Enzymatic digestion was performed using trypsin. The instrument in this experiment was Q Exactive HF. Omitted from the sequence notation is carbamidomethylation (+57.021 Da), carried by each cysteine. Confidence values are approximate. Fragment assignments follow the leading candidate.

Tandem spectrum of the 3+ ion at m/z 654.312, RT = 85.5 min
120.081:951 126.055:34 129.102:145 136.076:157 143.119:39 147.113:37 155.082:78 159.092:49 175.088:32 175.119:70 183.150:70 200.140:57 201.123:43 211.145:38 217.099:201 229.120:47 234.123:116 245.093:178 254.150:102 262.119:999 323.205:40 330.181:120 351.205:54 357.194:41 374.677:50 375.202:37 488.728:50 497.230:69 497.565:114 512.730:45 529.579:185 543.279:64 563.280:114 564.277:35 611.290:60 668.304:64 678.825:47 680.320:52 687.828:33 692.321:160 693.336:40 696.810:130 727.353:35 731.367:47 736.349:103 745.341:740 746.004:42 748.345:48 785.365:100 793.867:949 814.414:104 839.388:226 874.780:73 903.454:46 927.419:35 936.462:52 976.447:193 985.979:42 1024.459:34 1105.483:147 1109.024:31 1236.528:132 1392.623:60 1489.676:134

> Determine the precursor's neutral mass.
The neutral mass is 1959.914 Da, from (m/z − 1.00728) × 3.

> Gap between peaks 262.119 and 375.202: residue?
The match is leucine or isoleucine (L/I): gap 113.083, residue mass 113.084.

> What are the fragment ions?
120.081 is imm F, 155.082 is int PG, 183.150 is int LP-CO, 211.145 is int LP, 234.123 is a2, 245.093 is b2-NH3, 254.150 is int PGV, 262.119 is b2, 351.205 is int PPGV, 357.194 is b3-H2O, 375.202 is b3, 488.728 is y8(2+), 529.579 is y14(3+), 563.280 is y5, 611.290 is int PPGVME, 668.304 is y11(2+), 692.321 is y6, 696.810 is y12(2+), 745.341 is y13(2+), 793.867 is y14(2+), 839.388 is y7, 976.447 is y8, 1105.483 is y9, 1236.528 is y10, 1392.623 is y12, 1489.676 is y13

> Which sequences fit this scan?
FNLPPGVMEHFETATRD, probability 0.99